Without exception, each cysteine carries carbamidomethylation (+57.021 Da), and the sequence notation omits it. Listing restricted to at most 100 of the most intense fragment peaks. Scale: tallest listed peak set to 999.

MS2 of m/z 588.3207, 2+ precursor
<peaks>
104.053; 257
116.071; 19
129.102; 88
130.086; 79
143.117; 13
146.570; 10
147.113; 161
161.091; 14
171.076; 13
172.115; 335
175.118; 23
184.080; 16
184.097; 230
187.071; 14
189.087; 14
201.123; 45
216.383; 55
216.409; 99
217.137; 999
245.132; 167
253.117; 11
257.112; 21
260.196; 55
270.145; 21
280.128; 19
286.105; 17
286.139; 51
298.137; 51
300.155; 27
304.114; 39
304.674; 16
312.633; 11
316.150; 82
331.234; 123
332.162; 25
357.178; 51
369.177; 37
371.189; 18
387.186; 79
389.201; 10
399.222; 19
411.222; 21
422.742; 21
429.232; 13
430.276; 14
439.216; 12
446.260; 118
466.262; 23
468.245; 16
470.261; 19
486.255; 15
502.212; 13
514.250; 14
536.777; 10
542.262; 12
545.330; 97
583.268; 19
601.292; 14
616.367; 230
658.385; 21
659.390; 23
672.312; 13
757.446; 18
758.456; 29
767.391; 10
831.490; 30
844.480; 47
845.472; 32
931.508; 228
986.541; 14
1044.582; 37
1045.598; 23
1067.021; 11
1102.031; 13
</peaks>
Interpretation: MLSK[Succinyl]AVDALK
Reliability: 0.99
Competing matches: none
Modifications: succinylation on K4
Molecular formula: C51H90N12O17S
Error: +0.1 ppm
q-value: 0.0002
Species: Mus musculus
Observed mass: 1174.627 Da
Residues the ladder does not order: none
Identified fragments: 104.053 [M immonium], 129.102 [y1-H2O], 130.086 [y1-NH3], 147.113 [y1], 187.071 [internal DA], 201.123 [internal LS], 217.137 [a2], 245.132 [b2], 260.196 [y2], 286.139 [internal AVD], 298.137 [internal SK[Succinyl]-H2O], 300.155 [internal K[Succinyl]A], 316.150 [internal SK[Succinyl]], 331.234 [y3], 332.162 [b3], 357.178 [b6-NH3++], 369.177 [internal SK[Succinyl]A-H2O], 387.186 [internal SK[Succinyl]A], 399.222 [internal K[Succinyl]AV], 422.742 [y7++], 429.232 [y4-NH3], 446.260 [y4], 466.262 [y8++], 486.255 [internal SK[Succinyl]AV], 514.250 [internal K[Succinyl]AVD], 542.262 [b4-H2O], 545.330 [y5], 616.367 [y6], 844.480 [y7], 931.508 [y8], 1044.582 [y9]

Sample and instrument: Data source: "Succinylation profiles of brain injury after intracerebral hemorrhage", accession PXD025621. The sample under study is from Mus musculus. The study asks how lysine succinylation of brain proteins changes after intracerebral hemorrhage in mice. Hemorrhage was induced by collagenase injection into the left striatum, with saline-injected sham controls. Brain tissue was taken 3 days later for label-free quantitative succinylproteomics, with three biological replicates per group. Proteins were cut into peptides with trypsin. Fragment spectra were generated by HCD and measured on Q Exactive HF.